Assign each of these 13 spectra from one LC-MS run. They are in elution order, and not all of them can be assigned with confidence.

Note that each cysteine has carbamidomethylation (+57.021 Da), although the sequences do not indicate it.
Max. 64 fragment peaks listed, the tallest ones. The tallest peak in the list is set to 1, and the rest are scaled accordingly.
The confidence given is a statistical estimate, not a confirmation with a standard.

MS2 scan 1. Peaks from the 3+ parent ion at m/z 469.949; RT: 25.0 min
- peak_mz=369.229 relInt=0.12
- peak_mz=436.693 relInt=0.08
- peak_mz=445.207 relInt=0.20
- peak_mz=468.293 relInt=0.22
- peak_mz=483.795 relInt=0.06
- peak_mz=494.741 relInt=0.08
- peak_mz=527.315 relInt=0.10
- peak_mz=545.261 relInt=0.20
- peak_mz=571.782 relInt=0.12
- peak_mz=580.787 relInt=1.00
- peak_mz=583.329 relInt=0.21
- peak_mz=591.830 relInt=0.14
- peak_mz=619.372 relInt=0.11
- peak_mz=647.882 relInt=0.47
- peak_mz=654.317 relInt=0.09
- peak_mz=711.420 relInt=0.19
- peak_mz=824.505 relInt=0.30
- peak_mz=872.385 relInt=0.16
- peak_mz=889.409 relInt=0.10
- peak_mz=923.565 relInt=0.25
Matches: {"IGAGSVVLKDVPPR": "99%"}
Matched peaks:
- peak_mz=369.229 relInt=0.12 annotation=y3
- peak_mz=436.693 relInt=0.08 annotation=n/a
- peak_mz=445.207 relInt=0.20 annotation=n/a
- peak_mz=468.293 relInt=0.22 annotation=y4
- peak_mz=483.795 relInt=0.06 annotation=n/a
- peak_mz=494.741 relInt=0.08 annotation=n/a
- peak_mz=527.315 relInt=0.10 annotation=n/a
- peak_mz=545.261 relInt=0.20 annotation=n/a
- peak_mz=571.782 relInt=0.12 annotation=n/a
- peak_mz=580.787 relInt=1.00 annotation=n/a
- peak_mz=583.329 relInt=0.21 annotation=y5
- peak_mz=591.830 relInt=0.14 annotation=n/a
- peak_mz=619.372 relInt=0.11 annotation=y12++
- peak_mz=647.882 relInt=0.47 annotation=y13++
- peak_mz=654.317 relInt=0.09 annotation=n/a
- peak_mz=711.420 relInt=0.19 annotation=y6
- peak_mz=824.505 relInt=0.30 annotation=y7
- peak_mz=872.385 relInt=0.16 annotation=n/a
- peak_mz=889.409 relInt=0.10 annotation=n/a
- peak_mz=923.565 relInt=0.25 annotation=y8

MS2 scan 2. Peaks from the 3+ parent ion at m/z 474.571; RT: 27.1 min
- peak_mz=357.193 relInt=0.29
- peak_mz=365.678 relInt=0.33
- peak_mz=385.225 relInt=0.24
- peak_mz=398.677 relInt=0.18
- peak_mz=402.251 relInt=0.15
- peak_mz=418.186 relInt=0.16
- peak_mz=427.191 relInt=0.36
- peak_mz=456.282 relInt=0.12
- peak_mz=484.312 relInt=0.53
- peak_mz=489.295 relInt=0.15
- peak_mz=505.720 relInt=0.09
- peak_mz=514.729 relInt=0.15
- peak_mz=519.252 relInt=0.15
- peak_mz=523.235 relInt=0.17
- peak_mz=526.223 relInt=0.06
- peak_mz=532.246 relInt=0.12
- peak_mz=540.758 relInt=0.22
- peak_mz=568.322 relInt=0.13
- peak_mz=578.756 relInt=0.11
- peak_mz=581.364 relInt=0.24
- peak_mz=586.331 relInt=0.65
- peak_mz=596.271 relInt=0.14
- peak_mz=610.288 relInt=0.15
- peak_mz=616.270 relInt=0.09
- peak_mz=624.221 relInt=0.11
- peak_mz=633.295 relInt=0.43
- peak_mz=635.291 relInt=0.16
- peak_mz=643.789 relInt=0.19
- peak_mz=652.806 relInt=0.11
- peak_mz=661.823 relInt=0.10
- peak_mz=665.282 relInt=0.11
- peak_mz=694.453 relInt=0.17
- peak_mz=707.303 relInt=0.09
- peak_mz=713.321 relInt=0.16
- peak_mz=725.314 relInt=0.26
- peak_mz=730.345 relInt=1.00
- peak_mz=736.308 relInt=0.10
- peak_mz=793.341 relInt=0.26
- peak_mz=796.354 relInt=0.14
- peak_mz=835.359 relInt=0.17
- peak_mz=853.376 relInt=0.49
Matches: no reliable match
Several fragments fit a peptide of similar m/z: KIEIPLPNEQSR, 3+, precursor 475.27. Ions: b4 484.312, y4 519.252, b5 581.364, y5 633.295, b6 694.453, y6 730.345

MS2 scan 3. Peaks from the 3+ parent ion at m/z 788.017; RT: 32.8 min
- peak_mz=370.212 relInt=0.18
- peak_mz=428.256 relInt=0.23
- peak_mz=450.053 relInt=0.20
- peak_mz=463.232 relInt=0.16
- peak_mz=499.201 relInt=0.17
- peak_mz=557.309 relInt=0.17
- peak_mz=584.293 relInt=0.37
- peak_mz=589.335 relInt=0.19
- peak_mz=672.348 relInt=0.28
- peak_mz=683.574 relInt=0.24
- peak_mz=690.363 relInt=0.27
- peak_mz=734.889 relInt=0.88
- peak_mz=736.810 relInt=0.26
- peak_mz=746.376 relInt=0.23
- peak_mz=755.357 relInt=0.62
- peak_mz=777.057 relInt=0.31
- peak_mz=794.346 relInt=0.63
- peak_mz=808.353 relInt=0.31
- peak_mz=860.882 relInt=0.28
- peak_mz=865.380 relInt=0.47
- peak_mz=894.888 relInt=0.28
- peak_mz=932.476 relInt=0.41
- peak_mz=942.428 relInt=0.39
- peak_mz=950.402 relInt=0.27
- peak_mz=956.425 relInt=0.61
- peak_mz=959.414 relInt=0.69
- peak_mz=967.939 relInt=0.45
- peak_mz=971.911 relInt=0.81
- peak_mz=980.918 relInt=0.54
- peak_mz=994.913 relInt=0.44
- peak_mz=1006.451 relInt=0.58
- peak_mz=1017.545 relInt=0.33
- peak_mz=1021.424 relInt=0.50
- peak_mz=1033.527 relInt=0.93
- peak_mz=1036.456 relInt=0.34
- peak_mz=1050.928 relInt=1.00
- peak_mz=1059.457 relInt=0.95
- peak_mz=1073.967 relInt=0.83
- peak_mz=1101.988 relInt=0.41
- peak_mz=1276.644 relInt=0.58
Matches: unassigned

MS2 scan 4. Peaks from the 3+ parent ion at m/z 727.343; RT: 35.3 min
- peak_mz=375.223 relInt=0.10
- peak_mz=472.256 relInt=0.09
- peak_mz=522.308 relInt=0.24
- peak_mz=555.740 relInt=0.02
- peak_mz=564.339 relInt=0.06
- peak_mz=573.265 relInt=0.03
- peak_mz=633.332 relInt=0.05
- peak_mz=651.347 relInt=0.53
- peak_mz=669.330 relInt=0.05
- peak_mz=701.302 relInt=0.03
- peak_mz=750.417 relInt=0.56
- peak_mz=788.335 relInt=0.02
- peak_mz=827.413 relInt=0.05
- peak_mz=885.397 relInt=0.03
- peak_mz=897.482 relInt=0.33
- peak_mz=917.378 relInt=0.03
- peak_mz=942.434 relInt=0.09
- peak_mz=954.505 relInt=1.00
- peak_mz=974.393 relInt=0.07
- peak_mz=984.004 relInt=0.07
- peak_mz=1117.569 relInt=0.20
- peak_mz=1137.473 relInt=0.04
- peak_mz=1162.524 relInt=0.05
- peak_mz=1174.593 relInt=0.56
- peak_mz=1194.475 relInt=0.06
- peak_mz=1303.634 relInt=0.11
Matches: no confident match

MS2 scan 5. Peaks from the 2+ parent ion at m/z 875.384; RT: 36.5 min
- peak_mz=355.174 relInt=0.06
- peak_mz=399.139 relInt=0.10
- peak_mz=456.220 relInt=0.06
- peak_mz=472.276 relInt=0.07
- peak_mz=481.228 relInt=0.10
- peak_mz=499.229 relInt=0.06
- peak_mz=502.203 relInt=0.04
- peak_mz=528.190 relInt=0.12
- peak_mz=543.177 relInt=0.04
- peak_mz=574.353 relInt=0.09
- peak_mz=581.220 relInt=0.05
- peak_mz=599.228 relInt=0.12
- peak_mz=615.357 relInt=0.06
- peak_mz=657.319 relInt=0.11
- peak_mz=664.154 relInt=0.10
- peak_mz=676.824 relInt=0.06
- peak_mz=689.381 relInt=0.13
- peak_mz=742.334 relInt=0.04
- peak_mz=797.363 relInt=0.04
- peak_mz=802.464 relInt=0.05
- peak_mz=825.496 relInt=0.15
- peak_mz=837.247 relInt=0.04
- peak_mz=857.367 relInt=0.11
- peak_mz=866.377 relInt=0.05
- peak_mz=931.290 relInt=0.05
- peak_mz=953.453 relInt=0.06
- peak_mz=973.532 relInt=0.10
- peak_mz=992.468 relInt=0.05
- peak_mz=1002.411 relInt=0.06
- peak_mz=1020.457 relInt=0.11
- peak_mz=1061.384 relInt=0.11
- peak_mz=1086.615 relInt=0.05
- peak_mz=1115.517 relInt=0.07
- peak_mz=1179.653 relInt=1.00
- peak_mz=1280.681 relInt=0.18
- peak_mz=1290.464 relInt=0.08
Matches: no reliable match

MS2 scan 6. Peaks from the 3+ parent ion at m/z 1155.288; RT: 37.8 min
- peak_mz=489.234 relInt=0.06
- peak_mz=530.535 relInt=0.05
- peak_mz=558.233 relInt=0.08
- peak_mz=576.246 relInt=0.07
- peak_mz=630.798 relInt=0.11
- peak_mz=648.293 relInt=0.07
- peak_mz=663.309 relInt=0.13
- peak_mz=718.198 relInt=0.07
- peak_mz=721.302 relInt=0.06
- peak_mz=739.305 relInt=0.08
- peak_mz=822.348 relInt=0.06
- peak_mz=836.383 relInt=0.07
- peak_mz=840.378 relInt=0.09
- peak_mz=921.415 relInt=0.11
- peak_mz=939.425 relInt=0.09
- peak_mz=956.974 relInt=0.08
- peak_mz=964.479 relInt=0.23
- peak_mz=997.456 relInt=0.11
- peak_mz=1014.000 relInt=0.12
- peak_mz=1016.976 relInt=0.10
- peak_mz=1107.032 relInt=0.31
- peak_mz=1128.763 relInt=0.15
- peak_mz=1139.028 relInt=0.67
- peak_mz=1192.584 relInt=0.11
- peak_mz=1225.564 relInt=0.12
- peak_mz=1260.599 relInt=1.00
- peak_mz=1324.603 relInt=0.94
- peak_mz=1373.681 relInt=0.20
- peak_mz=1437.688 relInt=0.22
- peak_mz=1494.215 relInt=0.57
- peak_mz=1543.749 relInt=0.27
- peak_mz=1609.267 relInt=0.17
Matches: no peptide assigned

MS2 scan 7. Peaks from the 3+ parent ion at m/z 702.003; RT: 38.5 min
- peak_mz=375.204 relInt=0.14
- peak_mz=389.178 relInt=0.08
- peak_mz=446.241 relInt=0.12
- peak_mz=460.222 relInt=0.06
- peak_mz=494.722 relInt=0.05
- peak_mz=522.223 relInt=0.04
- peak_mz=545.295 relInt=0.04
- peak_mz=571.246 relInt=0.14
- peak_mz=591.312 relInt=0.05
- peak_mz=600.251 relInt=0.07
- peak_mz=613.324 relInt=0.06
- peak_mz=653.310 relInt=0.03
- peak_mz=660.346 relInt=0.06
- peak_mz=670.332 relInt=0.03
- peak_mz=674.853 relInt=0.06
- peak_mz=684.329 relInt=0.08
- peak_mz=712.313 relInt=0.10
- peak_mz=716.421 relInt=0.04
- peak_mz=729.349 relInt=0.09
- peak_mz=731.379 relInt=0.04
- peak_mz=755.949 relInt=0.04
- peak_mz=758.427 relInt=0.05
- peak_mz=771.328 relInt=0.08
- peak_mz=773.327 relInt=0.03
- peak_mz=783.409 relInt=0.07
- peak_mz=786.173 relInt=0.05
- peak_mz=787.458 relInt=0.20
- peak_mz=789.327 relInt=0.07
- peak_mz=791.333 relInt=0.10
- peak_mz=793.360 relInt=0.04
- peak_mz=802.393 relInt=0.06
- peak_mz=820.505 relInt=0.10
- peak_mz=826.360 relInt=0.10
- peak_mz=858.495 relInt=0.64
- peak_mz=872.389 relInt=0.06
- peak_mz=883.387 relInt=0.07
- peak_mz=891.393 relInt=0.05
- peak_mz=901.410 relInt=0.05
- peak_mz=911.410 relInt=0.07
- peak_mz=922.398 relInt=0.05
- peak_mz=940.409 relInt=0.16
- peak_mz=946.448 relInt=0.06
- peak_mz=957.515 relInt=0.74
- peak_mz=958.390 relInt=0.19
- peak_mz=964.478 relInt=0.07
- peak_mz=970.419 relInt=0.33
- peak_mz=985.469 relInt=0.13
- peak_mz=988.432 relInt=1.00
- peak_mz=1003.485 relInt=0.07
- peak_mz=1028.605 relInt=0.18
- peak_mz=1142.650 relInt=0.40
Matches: no confident match

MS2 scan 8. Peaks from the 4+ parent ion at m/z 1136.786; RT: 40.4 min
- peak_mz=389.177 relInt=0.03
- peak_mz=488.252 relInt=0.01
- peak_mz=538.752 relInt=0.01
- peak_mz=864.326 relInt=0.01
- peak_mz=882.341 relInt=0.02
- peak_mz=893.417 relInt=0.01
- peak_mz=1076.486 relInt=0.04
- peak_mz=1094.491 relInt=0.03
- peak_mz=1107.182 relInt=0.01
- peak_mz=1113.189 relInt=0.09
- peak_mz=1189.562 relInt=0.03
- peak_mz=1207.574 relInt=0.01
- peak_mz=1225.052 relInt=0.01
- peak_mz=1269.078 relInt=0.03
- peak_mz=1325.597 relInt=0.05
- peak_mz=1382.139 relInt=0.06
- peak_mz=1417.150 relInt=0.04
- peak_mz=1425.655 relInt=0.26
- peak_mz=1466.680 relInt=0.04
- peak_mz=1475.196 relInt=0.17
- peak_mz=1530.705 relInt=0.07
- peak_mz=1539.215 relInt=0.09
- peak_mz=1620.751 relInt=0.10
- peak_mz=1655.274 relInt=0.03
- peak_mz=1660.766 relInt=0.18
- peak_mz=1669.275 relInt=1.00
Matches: no reliable match

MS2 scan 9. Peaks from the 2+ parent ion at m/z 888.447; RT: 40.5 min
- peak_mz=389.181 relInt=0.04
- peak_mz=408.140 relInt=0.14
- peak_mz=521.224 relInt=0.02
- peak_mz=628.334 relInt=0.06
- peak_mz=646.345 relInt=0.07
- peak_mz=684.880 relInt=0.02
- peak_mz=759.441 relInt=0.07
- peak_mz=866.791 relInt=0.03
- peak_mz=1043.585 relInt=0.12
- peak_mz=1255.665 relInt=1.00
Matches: {"NYELPDGQVITIGAER at M+1": "85%"}
Matched peaks:
- peak_mz=389.181 relInt=0.04 annotation=n/a
- peak_mz=408.140 relInt=0.14 annotation=n/a
- peak_mz=521.224 relInt=0.02 annotation=n/a
- peak_mz=628.334 relInt=0.06 annotation=y12++
- peak_mz=646.345 relInt=0.07 annotation=y6
- peak_mz=684.880 relInt=0.02 annotation=y13++
- peak_mz=759.441 relInt=0.07 annotation=y7
- peak_mz=866.791 relInt=0.03 annotation=n/a
- peak_mz=1043.585 relInt=0.12 annotation=y10
- peak_mz=1255.665 relInt=1.00 annotation=y12

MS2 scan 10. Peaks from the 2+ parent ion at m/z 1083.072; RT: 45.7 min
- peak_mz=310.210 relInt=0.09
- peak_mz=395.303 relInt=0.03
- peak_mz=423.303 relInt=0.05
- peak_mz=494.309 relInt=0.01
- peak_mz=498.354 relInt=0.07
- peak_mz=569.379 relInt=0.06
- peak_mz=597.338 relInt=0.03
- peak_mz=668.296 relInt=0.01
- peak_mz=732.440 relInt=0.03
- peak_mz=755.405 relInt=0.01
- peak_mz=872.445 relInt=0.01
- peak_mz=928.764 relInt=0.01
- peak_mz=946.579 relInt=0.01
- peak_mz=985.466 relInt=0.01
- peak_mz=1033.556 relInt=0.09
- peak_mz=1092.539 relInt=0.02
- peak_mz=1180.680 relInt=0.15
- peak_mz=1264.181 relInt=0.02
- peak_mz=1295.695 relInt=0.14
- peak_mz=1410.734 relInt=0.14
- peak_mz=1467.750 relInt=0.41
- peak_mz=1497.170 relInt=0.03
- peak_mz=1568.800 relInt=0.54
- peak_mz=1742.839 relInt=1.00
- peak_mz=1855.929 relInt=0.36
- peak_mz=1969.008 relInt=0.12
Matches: {"VPLLM(+15.99)SYATEKQSLAERGR": "40%"}
Matched peaks:
- peak_mz=310.210 relInt=0.09 annotation=b3
- peak_mz=395.303 relInt=0.03 annotation=a4
- peak_mz=423.303 relInt=0.05 annotation=b4
- peak_mz=494.309 relInt=0.01 annotation=n/a
- peak_mz=498.354 relInt=0.07 annotation=n/a
- peak_mz=569.379 relInt=0.06 annotation=n/a
- peak_mz=597.338 relInt=0.03 annotation=n/a
- peak_mz=668.296 relInt=0.01 annotation=n/a
- peak_mz=732.440 relInt=0.03 annotation=n/a
- peak_mz=755.405 relInt=0.01 annotation=n/a
- peak_mz=872.445 relInt=0.01 annotation=n/a
- peak_mz=928.764 relInt=0.01 annotation=n/a
- peak_mz=946.579 relInt=0.01 annotation=n/a
- peak_mz=985.466 relInt=0.01 annotation=n/a
- peak_mz=1033.556 relInt=0.09 annotation=y18++
- peak_mz=1092.539 relInt=0.02 annotation=n/a
- peak_mz=1180.680 relInt=0.15 annotation=n/a
- peak_mz=1264.181 relInt=0.02 annotation=n/a
- peak_mz=1295.695 relInt=0.14 annotation=n/a
- peak_mz=1410.734 relInt=0.14 annotation=n/a
- peak_mz=1467.750 relInt=0.41 annotation=n/a
- peak_mz=1497.170 relInt=0.03 annotation=n/a
- peak_mz=1568.800 relInt=0.54 annotation=n/a
- peak_mz=1742.839 relInt=1.00 annotation=y15
- peak_mz=1855.929 relInt=0.36 annotation=y16
- peak_mz=1969.008 relInt=0.12 annotation=y17

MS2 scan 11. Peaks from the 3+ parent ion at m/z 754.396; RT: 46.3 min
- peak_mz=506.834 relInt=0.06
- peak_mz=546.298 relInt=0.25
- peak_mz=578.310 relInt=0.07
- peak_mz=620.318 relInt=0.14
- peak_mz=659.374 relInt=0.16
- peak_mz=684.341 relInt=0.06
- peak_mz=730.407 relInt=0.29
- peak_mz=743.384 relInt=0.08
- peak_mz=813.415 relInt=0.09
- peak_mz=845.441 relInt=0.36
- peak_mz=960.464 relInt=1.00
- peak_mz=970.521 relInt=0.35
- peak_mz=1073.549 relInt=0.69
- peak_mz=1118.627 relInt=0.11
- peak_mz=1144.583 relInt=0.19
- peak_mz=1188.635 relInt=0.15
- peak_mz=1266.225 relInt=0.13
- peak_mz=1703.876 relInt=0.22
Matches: {"GTEIDKVLNFAIDDAILEER": "90%"}
Matched peaks:
- peak_mz=506.834 relInt=0.06 annotation=n/a
- peak_mz=546.298 relInt=0.25 annotation=y4
- peak_mz=578.310 relInt=0.07 annotation=n/a
- peak_mz=620.318 relInt=0.14 annotation=n/a
- peak_mz=659.374 relInt=0.16 annotation=y5
- peak_mz=684.341 relInt=0.06 annotation=n/a
- peak_mz=730.407 relInt=0.29 annotation=y6
- peak_mz=743.384 relInt=0.08 annotation=b7
- peak_mz=813.415 relInt=0.09 annotation=n/a
- peak_mz=845.441 relInt=0.36 annotation=y7
- peak_mz=960.464 relInt=1.00 annotation=y8
- peak_mz=970.521 relInt=0.35 annotation=b9
- peak_mz=1073.549 relInt=0.69 annotation=y9
- peak_mz=1118.627 relInt=0.11 annotation=n/a
- peak_mz=1144.583 relInt=0.19 annotation=y10
- peak_mz=1188.635 relInt=0.15 annotation=b11
- peak_mz=1266.225 relInt=0.13 annotation=n/a
- peak_mz=1703.876 relInt=0.22 annotation=n/a

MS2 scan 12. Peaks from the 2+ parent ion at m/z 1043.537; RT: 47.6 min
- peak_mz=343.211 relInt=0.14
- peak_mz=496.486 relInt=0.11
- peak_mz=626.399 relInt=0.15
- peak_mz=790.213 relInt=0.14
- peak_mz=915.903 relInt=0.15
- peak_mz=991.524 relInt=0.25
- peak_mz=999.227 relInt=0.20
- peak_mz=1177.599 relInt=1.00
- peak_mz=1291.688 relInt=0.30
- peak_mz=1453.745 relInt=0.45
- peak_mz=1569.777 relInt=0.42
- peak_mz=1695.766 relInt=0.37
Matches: {"FLGTVDYLWYSDGLLPAR": "90%"}
Matched peaks:
- peak_mz=343.211 relInt=0.14 annotation=y3
- peak_mz=496.486 relInt=0.11 annotation=n/a
- peak_mz=626.399 relInt=0.15 annotation=y6
- peak_mz=790.213 relInt=0.14 annotation=n/a
- peak_mz=915.903 relInt=0.15 annotation=n/a
- peak_mz=991.524 relInt=0.25 annotation=y9
- peak_mz=999.227 relInt=0.20 annotation=n/a
- peak_mz=1177.599 relInt=1.00 annotation=y10
- peak_mz=1291.688 relInt=0.30 annotation=n/a
- peak_mz=1453.745 relInt=0.45 annotation=y12
- peak_mz=1569.777 relInt=0.42 annotation=n/a
- peak_mz=1695.766 relInt=0.37 annotation=n/a

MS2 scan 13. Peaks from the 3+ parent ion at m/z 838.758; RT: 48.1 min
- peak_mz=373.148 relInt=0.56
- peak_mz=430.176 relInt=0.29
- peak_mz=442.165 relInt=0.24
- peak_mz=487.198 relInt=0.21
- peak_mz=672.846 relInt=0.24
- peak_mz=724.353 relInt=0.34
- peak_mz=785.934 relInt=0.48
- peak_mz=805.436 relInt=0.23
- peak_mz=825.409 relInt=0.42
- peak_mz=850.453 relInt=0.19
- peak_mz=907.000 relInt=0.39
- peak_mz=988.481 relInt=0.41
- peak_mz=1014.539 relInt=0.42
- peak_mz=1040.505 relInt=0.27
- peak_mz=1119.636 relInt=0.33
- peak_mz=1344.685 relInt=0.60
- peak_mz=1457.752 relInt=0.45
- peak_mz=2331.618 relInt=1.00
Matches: {"(-17.03)-QFNGGSELQLILDKYTGTGFQSK": "90%"}
Matched peaks:
- peak_mz=373.148 relInt=0.56 annotation=b3
- peak_mz=430.176 relInt=0.29 annotation=b4
- peak_mz=442.165 relInt=0.24 annotation=n/a
- peak_mz=487.198 relInt=0.21 annotation=b5
- peak_mz=672.846 relInt=0.24 annotation=y12++
- peak_mz=724.353 relInt=0.34 annotation=y7
- peak_mz=785.934 relInt=0.48 annotation=y14++
- peak_mz=805.436 relInt=0.23 annotation=n/a
- peak_mz=825.409 relInt=0.42 annotation=y8
- peak_mz=850.453 relInt=0.19 annotation=n/a
- peak_mz=907.000 relInt=0.39 annotation=n/a
- peak_mz=988.481 relInt=0.41 annotation=y9
- peak_mz=1014.539 relInt=0.42 annotation=y18++
- peak_mz=1040.505 relInt=0.27 annotation=n/a
- peak_mz=1119.636 relInt=0.33 annotation=n/a
- peak_mz=1344.685 relInt=0.60 annotation=y12
- peak_mz=1457.752 relInt=0.45 annotation=y13
- peak_mz=2331.618 relInt=1.00 annotation=n/a

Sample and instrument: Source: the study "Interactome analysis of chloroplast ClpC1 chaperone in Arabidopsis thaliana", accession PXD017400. The sample was prepared from Arabidopsis thaliana. Strep-Tactin XT affinity purification, SDS-PAGE, 6 gel slices per lane, in-gel trypsin digestion, nanoLC C18 100 min gradient, Q Exactive data-dependent MS/MS. Sample details: material: rosette leaf, StrepTactin affinity eluate. The protein sample was treated with trypsin for digestion. Analysis was carried out on Q Exactive.